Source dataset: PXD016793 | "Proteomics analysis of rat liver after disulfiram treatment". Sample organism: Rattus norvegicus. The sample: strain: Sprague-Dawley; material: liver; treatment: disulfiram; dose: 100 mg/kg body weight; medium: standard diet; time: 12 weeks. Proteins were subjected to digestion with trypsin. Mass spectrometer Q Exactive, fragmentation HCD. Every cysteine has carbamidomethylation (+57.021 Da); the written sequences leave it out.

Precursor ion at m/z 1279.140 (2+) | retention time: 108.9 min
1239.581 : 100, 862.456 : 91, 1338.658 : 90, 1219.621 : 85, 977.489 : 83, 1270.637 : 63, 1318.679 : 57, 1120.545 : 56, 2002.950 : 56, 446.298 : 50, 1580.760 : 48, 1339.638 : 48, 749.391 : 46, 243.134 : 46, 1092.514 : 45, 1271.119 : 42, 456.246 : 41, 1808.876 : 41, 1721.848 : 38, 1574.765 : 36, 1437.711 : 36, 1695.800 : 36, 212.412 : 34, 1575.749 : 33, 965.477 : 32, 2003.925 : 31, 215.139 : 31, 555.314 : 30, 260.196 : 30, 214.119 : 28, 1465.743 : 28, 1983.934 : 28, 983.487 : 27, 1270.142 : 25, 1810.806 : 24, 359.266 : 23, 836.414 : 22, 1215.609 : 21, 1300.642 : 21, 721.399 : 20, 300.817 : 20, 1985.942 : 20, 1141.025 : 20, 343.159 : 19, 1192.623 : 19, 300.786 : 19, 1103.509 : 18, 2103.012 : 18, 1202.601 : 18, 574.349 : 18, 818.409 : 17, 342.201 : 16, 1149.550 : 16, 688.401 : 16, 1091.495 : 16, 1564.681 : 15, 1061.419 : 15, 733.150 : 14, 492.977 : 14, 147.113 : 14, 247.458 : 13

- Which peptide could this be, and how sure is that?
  {"EIVNVGHSFHVVFDDSSNQSVLK": "95%"}

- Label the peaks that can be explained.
  1239.581 (y11), 862.456 (y8), 1338.658 (y12), 1219.621 (b11), 977.489 (y9), 1270.637 (precursor-NH3(2+)), 1318.679 (b12), 1120.545 (b10), 2002.950 (y18), 446.298 (y4), 1580.760 (b14), 749.391 (b7), 243.134 (b2), 1092.514 (y10), 456.246 (b4), 1808.876 (y16), 1721.848 (y15), 1574.765 (y14), 1437.711 (y13), 1695.800 (b15), 965.477 (b9-H2O), 215.139 (a2), 555.314 (b5), 260.196 (y2), 214.119 (int(VN)), 1465.743 (b13), 1983.934 (b18), 983.487 (b9), 1270.142 (precursor-H2O(2+)), 359.266 (y3), 836.414 (b8), 721.399 (a7), 1985.942 (y18-NH3), 1141.025 (b21-NH3(2+)), 1103.509 (b10-NH3), 1202.601 (b11-NH3), 574.349 (y5), 818.409 (b8-H2O), 342.201 (b3), 1149.550 (b21(2+)), 688.401 (y6), 1091.495 (b20-NH3(2+)), 147.113 (y1)

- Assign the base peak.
  It is y11 at m/z 1239.581: the last 11 residues (FDDSSNQSVLK), charge 1+.